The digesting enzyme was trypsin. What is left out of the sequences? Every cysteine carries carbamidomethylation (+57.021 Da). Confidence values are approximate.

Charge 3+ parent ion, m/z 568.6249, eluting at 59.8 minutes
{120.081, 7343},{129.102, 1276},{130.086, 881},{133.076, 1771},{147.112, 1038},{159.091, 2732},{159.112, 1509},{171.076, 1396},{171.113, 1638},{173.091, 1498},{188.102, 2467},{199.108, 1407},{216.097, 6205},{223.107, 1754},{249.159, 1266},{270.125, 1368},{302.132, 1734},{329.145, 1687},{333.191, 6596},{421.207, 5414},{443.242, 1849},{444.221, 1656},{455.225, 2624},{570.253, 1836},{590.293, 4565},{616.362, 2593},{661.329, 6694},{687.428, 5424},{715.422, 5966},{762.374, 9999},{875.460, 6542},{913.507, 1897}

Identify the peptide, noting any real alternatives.
NTASVNLELTAEQWK 99%

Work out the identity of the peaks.
129.102 = y1-18, 130.086 = y1-17, 147.112 = y1, 159.091 = immonium W, 173.091 = TA internal, 188.102 = a2, 216.097 = b2, 302.132 = TAE internal, 329.145 = AEQ internal, 333.191 = y2, 443.242 = y3-18, 444.221 = y3-17, 455.225 = b5-18, 570.253 = b6-17, 590.293 = y4, 661.329 = y5, 762.374 = y6, 875.460 = y7

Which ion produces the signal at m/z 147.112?
The signal at m/z 147.112 corresponds to y1, namely the last residue (K), charge 1+.

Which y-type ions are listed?
y1, y2, y4, y5, y6 and y7.